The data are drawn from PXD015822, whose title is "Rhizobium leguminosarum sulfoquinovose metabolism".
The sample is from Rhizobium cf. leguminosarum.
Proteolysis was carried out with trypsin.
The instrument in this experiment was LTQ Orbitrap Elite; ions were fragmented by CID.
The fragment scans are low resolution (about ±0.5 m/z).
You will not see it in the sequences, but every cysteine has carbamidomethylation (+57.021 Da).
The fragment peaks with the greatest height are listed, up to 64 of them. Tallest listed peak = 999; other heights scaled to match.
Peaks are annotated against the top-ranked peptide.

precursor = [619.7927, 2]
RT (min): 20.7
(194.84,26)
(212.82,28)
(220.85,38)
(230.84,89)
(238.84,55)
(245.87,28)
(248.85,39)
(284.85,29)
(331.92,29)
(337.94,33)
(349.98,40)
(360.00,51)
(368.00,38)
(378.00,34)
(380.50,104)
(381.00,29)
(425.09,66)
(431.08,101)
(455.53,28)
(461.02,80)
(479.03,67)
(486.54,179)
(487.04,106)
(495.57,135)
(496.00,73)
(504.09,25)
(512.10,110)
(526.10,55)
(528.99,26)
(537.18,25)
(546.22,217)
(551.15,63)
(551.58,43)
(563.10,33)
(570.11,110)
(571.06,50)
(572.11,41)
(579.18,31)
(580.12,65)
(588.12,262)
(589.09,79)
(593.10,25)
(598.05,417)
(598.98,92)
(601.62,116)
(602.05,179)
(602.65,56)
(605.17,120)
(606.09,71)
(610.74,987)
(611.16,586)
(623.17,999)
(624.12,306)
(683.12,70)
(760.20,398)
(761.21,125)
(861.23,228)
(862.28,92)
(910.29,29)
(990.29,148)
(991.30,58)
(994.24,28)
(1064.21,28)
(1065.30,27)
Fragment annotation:
220.85 a2
230.84 b2-H2O
248.85 b2
337.94 y2
349.98 a3
360.00 b3-H2O
378.00 b3
380.50 y6^2
425.09 y3
431.08 y7^2
461.02 b4-H2O
479.03 b4
495.57 y8^2
526.10 y4
546.22 y9^2
588.12 a5
598.05 b5-H2O
598.98 b5-H2O isotope
605.17 y5-H2O
610.74 precursor-H2O^2
623.17 y5
624.12 y5 isotope
760.20 y6
761.21 y6 isotope
861.23 y7
862.28 y7 isotope
990.29 y8
991.30 y8 isotope
1064.21 b9
Ranked matches: {"FTETHPTSYR": 0.99}
Chemical formula: C55H79N15O18
Calculated monoisotopic mass: 1237.5728 Da
Precursor error: -1.5 ppm
Measured neutral mass: 1237.571 Da
Stretches of unproven order: none